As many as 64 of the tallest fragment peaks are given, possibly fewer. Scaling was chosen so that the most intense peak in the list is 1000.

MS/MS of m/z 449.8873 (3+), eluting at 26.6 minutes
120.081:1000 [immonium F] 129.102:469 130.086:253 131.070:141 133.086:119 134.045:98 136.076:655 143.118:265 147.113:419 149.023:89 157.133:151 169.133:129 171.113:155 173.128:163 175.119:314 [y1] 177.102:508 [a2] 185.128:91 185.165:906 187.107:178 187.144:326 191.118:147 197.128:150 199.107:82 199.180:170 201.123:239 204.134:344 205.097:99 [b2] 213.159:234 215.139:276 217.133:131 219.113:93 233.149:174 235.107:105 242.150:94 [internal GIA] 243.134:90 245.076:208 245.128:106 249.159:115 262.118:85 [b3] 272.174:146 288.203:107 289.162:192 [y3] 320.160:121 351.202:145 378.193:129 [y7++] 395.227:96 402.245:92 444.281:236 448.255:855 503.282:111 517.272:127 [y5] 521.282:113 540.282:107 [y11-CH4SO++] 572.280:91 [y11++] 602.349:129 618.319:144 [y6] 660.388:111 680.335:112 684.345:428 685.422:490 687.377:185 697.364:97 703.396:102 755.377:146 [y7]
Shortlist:
* GFGIAM(+15.99)HTLDGGR, high, 98%
Chemical formula: C57H90N18O18S | Theoretical neutral mass: 1346.6401 Da | Error: -0.0 ppm | Backbone bonds with an ion: 7 of 12 | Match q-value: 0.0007 | Precursor neutral mass: 1346.640 Da | Residues whose order the peaks leave open: G1-F2, I4-M6, L9-D10

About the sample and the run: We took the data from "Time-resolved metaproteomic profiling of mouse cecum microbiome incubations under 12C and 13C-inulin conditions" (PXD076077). The proteins underwent trypsin digestion. The measurements used Orbitrap Fusion as the mass spectrometer and HCD for fragmentation.